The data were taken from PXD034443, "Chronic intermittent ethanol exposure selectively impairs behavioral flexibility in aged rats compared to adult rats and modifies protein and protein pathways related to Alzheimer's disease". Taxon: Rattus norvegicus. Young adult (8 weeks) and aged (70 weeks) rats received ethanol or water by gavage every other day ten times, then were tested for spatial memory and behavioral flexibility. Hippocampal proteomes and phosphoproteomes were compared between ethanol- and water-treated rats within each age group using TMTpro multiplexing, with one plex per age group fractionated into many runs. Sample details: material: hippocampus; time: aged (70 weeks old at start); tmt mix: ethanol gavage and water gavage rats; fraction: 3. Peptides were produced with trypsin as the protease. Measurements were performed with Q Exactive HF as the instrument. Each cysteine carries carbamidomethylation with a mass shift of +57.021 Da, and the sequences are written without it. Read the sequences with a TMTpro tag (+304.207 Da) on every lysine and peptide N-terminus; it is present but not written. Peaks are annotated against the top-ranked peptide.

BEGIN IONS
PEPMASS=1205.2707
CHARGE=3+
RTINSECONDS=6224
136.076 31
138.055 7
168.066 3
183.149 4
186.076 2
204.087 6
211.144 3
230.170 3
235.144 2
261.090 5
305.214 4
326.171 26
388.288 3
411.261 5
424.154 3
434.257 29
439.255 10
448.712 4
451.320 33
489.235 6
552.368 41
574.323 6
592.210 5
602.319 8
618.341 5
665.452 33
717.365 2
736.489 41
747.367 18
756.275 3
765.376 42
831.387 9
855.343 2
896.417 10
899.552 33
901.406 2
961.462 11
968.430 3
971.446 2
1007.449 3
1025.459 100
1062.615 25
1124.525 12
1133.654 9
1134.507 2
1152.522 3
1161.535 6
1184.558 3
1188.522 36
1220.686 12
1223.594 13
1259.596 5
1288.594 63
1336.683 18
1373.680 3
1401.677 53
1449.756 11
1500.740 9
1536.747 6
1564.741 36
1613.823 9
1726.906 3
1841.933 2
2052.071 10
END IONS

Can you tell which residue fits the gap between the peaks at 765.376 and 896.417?
Gap 131.041: methionine (M), residue mass 131.040.

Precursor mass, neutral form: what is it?
Subtract 1.00728 from the m/z and multiply the result by 3: 3612.790 Da.

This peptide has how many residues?
Peptide length = 25 residues.

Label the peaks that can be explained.
451.320,y1 +K
552.368,y2 +T
665.452,y3 +L
736.489,y4 +A
899.552,y5 +Y
1062.615,y6 +Y
1133.654,y7 +A
1220.686,y8 +S
1449.756,y10 +ND
434.257,b1 +E
618.341,b3 +PS
765.376,b4 +M(ox)
896.417,b5 +M
1025.459,b6 +E
1188.522,b7 +Y
747.367,b4-H2O
961.462,b6-CH4SO
1007.449,b6-H2O
1124.525,b7-CH4SO
1223.594,b8-CH4SO
1336.683,b9-CH4SO
183.149,internal PL-CO
211.144,internal PL
261.090,internal ME
326.171,internal PLD
424.154,internal MEY
439.255,internal PLDL
489.235,internal YPLD
592.210,internal PSM(ox)ME
602.319,internal PLDLY
136.076,immonium Y
305.214,cleaved tag

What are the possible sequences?
EPSM(ox)MEYVLYPLDLYNDSAYYALTK (99%)

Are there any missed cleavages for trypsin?
Missed sites: 0.

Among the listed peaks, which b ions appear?
b1, b3, b4, b5, b6 and b7.